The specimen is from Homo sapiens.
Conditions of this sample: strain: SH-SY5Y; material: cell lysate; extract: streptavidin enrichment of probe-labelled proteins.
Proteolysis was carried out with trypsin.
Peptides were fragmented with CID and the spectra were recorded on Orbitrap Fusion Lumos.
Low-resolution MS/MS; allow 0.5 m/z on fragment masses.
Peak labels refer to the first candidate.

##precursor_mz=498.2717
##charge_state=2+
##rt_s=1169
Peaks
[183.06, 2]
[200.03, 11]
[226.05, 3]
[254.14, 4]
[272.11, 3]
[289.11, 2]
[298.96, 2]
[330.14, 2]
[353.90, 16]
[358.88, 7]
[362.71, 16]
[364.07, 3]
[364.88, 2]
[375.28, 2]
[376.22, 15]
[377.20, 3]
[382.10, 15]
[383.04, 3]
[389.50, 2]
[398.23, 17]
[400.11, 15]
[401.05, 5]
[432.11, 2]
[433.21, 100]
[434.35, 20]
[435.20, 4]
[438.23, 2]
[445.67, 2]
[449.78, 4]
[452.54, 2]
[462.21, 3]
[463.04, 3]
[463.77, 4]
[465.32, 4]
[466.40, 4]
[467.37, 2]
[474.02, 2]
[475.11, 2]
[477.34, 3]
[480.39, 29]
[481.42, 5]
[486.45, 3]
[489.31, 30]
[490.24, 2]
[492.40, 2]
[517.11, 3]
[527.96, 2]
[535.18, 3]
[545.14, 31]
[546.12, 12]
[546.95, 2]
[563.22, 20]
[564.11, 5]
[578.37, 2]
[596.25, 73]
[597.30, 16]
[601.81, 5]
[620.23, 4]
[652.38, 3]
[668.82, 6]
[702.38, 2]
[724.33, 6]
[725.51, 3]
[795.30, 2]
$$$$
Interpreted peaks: 183.06 is b2-H2O | 254.14 is b3-H2O | 272.11 is b3 | 362.71 is y4^2 | 376.22 is y1 | 377.20 is y1 M+1 | 382.10 is b4-H2O | 398.23 is y5^2 | 400.11 is b4 | 401.05 is b4 M+1 | 433.21 is y2 | 434.35 is y2 M+1 | 489.31 is precursor-H2O^2 | 535.18 is a5 | 545.14 is b5-H2O | 563.22 is b5 | 564.11 is b5 M+1 | 596.25 is y3 | 597.30 is y3 M+1 | 620.23 is b6 | 724.33 is y4 | 725.51 is y4 M+1 | 795.30 is y5
Top hit: EAAQYGK(+229.16) (confidence 0.98)
Modifications: a TMT 6/10/11-plex tag on K7
Elemental formula: C41[13C]4H71N10[15N]O14
Precursor error: +0.2 ppm
Backbone bonds with an ion: 5 of 6
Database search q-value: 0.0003
Protein: Thioredoxin reductase 1, cytoplasmic (TXNRD1, Q16881)
Protein positions: 180-186
Observed mass: 994.529 Da